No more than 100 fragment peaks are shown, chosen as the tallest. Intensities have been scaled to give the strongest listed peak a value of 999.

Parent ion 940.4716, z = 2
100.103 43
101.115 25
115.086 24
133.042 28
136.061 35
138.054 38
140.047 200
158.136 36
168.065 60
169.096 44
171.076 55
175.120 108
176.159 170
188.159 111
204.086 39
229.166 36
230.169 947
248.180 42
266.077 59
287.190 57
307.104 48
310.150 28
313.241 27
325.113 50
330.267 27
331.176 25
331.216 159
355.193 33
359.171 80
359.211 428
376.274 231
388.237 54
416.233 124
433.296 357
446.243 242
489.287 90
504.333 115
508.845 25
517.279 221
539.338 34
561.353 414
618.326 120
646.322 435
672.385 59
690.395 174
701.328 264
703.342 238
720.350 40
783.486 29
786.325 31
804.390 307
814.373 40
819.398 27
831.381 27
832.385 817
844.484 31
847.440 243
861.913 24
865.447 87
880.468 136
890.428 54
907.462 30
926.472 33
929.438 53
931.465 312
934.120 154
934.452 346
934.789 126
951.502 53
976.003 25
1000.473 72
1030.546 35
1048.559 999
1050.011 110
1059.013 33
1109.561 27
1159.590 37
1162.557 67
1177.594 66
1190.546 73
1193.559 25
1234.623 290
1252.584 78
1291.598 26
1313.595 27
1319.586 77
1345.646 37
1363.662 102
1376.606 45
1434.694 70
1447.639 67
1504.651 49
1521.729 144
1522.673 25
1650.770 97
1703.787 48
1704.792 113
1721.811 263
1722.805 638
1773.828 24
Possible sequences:
- [TMT6plex]-ESAEGEPAW[Trp->Kynurenin]EGAGK[TMT6plex] | 90%
Modifications: a TMT 6/10/11-plex tag on the N-terminus, oxidation to kynurenine on W9 and a TMT 6/10/11-plex tag on K14
Monoisotopic mass: 1878.9365 Da
Backbone bonds with an ion: 13 of 13
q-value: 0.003
Measured neutral mass: 1878.929 Da
Residues the ladder does not order: none
Peaks accounted for:
ion	m/z
PA internal	169.10
intact tag	230.17
a1+	331.22
PAW[Trp->Kynurenin] internal	359.17
b1+	359.21
y1+	376.27
y2+	433.30
b2+	446.24
a3+	489.29
y3+	504.33
b3+	517.28
y4+	561.35
a4+	618.33
b4+	646.32
y5-H2O+	672.39
y5+	690.40
b5+	703.34
a6+	804.39
b6-H2O+	814.37
b6+	832.39
y6+	880.47
b7+	929.44
parent-H2O++	931.47
y7+	951.50
b8+	1000.47
y8-H2O+	1030.55
y8+	1048.56
y9-H2O+	1159.59
a9+	1162.56
y9+	1177.59
b9+	1190.55
y10+	1234.62
a10+	1291.60
b10+	1319.59
y11-H2O+	1345.65
y11+	1363.66
b11+	1376.61
y12+	1434.69
b12+	1447.64
y13+	1521.73

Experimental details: Sample origin: Nematostella vectensis. For digestion, trypsin was used. Acquired on Q Exactive.